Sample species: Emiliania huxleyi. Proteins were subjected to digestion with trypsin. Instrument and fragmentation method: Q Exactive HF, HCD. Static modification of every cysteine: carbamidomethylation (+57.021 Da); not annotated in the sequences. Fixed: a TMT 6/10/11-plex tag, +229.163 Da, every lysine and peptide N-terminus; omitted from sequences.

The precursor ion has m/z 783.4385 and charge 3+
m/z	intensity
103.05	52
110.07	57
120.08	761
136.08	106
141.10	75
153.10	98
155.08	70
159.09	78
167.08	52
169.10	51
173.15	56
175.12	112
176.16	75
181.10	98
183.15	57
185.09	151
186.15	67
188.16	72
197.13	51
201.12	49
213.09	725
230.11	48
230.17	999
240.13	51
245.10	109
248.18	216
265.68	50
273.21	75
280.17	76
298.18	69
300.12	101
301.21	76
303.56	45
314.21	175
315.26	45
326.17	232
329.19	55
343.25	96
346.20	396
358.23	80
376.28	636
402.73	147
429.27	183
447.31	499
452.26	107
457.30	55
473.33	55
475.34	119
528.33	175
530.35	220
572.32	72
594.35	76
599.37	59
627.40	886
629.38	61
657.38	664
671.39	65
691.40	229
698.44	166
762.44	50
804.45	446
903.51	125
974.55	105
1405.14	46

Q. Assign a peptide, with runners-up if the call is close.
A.
1. AGAVEFVASSPDLLAPM[Oxidation]AK, 0.99

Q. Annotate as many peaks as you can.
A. 120.08 [imm(F)], 141.10 [int(AP-CO)], 167.08 [int(SP-H2O)], 169.10 [int(AP)], 185.09 [int(SP)], 213.09 [int(PD)], 230.17 [cleaved tag], 245.10 [int(PM[Oxidation])], 273.21 [a1], 300.12 [int(SPD)], 301.21 [b1], 314.21 [y4-CH4SO++], 326.17 [int(PDL)], 346.20 [y4++], 358.23 [b2], 376.28 [y1], 429.27 [b3], 447.31 [y2], 528.33 [b4], 530.35 [y3-CH4SO], 594.35 [y3], 627.40 [y4-CH4SO], 629.38 [a5], 657.38 [b5], 691.40 [y4], 698.44 [y5-CH4SO], 762.44 [y5], 804.45 [b6], 903.51 [b7], 974.55 [b8]

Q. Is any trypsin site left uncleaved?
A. There are none.

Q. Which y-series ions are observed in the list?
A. y1, y2, y3, y4 and y5.

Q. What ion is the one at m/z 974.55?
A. Ion: b8. m/z: 974.55. Corresponds to the first 8 residues (AGAVEFVA), charge 1+.

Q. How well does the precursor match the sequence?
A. Error in ppm: +3.1 (calculated m/z 783.4360).